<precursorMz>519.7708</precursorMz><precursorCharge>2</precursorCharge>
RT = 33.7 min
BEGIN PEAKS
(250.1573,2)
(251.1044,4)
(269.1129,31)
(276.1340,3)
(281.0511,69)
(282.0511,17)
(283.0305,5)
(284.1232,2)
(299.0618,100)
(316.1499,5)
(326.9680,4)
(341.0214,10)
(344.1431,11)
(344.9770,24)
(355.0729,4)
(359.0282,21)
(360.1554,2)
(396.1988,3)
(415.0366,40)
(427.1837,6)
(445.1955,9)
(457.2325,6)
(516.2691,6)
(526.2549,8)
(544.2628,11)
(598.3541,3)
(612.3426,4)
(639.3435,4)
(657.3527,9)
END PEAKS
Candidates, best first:
- SLDEVILSY: 99%
Elemental formula: C47H75N9O17
Theoretical neutral mass: 1037.5281 Da
Precursor error: -1.0 ppm
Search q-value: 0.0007
Protein match: Uncharacterized protein (MXAN_5749, Q1D0D7)
Position in protein: 243-251
Taxon: Myxococcus xanthus
Neutral mass: 1037.527 Da
Order not shown by the fragments: S1-D3, S8-Y9
Peak identities:
269.1129: y2 +SY
316.1499: b3 +SLD
445.1955: b4 +E
544.2628: b5 +V
657.3527: b6 +I
251.1044: y2-H2O
427.1837: b4-H2O
526.2549: b5-H2O
639.3435: b6-H2O
516.2691: a5
344.1431: int. DEV
457.2325: int. LDEV

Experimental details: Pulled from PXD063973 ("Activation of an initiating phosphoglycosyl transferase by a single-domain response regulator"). The specimen is from Myxococcus xanthus DK 1622. The sample: strain: DK1622 background; material: cells. The proteins had been digested by trypsin. Instrument and fragmentation method: Orbitrap Exploris 480, HCD.